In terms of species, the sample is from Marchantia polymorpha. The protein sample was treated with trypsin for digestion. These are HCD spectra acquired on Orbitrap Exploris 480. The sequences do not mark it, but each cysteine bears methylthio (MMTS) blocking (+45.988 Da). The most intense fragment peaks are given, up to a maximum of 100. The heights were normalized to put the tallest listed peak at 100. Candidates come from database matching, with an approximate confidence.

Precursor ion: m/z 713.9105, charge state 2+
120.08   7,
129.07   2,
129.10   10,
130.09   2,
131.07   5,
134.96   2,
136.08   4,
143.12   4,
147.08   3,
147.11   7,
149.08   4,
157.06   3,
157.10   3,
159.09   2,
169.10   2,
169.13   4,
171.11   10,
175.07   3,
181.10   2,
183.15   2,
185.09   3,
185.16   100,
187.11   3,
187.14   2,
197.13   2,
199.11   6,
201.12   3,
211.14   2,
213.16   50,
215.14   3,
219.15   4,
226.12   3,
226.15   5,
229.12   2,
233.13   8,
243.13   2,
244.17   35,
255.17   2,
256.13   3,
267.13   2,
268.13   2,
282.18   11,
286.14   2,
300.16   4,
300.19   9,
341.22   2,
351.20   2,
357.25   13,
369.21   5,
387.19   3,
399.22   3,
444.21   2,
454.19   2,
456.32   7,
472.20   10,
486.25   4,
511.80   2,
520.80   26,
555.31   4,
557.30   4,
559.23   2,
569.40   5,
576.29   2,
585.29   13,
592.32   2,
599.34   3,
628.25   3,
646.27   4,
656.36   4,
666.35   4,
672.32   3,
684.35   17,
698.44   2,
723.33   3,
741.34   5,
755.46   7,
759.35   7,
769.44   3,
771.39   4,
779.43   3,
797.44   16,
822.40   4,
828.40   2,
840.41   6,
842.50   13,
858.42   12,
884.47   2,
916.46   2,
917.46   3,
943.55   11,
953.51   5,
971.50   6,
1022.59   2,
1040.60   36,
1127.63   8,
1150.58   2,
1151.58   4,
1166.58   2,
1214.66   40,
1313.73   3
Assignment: IVSSPTSGEIVLPK
Confidence: almost certain
Elemental formula: C64H111N15O21
Theoretical neutral mass: 1425.8079 Da
Mass error: -1.0 ppm
Share of listed intensity explained: 73%
Backbone bonds with an ion: 13 of 13
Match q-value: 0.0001
Peak labels: 147.11 y1 | 244.17 y2 | 357.25 y3 | 456.32 y4 | 569.40 y5 | 698.44 y6 | 755.46 y7 | 842.50 y8 | 943.55 y9 | 1040.60 y10 | 520.80 y10++ | 1127.63 y11 | 1214.66 y12 | 1313.73 y13 | 213.16 b2 | 300.19 b3 | 858.42 b9 | 971.50 b10 | 129.10 y1-H2O | 130.09 y1-NH3 | 226.15 y2-H2O | 1022.59 y10-H2O | 511.80 y10-H2O++ | 555.31 y11-H2O++ | 282.18 b3-H2O | 369.21 b4-H2O | 840.41 b9-H2O | 185.16 a2 | 147.08 int SS-CO | 157.06 int SS-H2O | 157.10 int SP-CO | 169.10 int VS-H2O | 171.11 int PT-CO | 175.07 int SS | 181.10 int PT-H2O | 183.15 int LP-CO | 185.09 int SP | 187.11 int VS | 199.11 int PT | 211.14 int LP | 215.14 int EI-CO | 243.13 int EI | 268.13 int SPT-H2O | 286.14 int SPT | 300.16 int GEI | 387.19 int SGEI | 399.22 int GEIV | 472.20 int PTSGE | 585.29 int PTSGEI